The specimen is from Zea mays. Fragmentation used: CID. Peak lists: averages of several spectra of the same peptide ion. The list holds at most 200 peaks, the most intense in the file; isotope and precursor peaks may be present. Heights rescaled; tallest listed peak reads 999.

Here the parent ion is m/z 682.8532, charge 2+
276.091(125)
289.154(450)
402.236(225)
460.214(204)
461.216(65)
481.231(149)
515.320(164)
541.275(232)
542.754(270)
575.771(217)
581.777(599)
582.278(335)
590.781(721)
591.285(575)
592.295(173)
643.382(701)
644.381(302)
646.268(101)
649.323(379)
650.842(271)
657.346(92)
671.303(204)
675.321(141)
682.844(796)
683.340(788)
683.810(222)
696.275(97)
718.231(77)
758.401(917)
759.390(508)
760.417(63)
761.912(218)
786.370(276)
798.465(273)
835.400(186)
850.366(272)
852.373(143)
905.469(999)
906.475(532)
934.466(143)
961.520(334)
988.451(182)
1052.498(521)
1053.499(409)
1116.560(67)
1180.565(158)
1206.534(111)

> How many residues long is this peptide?
It contains 13 residues.

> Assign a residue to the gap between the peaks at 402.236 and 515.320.
The spacing comes out at 113.084. That corresponds to leucine or isoleucine (L/I), residue mass 113.084.

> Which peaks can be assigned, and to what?
289.154 -> y3, 402.236 -> y4, 515.320 -> y5, 643.382 -> y7, 758.401 -> y8, 905.469 -> y9, 1052.498 -> y10, 1180.565 -> y11, 590.781 -> y11 2+, 460.214 -> b4, 850.366 -> b8, 1116.560 -> y11-CH4SO, 581.777 -> y11-H2O 2+, 786.370 -> b8-CH4SO, 650.842 -> precursor-CH4SO 2+, 682.844 -> precursor 2+, 276.091 -> int QM[+15.9949], 461.216 -> b4 isotope, 582.278 -> y11-H2O 2+ isotope, 591.285 -> y11 2+ isotope, 644.381 -> y7 isotope, 683.340 -> precursor 2+ isotope, 906.475 -> y9 isotope, 1053.499 -> y10 isotope

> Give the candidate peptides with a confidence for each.
  AIQM[+15.9949]FDGALLGGR | 0.99

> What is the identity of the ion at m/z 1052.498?
m/z 1052.498 is y10: the last 10 residues (MFDGALLGGR), charge 1+.

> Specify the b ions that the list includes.
b4 and b8.